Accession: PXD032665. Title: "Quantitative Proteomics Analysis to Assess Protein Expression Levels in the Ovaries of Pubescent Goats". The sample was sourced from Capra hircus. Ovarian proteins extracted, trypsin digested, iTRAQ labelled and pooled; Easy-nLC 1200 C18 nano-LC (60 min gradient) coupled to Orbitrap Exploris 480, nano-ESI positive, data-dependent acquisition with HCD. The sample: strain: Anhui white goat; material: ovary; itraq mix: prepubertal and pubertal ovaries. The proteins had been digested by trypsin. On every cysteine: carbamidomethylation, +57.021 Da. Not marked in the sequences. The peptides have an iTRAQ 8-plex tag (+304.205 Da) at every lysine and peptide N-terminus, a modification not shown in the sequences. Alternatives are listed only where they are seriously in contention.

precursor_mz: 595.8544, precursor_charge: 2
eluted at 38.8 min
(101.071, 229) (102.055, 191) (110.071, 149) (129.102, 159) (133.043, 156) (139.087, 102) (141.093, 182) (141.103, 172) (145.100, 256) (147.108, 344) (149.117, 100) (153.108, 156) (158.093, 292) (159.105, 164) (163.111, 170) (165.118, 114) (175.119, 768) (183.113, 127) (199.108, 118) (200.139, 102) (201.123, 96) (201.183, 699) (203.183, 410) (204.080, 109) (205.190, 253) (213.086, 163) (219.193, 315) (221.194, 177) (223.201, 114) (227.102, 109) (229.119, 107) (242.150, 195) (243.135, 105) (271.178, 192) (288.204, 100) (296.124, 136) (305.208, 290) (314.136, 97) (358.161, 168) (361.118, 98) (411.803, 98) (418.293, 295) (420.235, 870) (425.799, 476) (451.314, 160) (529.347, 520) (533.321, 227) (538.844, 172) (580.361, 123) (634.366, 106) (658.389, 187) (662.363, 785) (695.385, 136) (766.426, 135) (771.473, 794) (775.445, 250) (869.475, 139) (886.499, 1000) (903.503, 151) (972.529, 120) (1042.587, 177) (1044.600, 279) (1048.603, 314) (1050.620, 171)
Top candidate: DIELQIR (95%)
Monoisotopic mass: 1189.6973 Da
Precursor mass error: -2.6 ppm
Share of listed intensity explained: 43%
Peak annotations: 101.071 imm. Q, 102.055 imm. E, 158.093 y1-NH3, 175.119 y1, 271.178 y2-NH3, 288.204 y2, 420.235 b1, 529.347 y4, 533.321 b2, 634.366 a3, 658.389 y5, 662.363 b3, 771.473 y6, 775.445 b4, 886.499 b5-NH3, 903.503 b5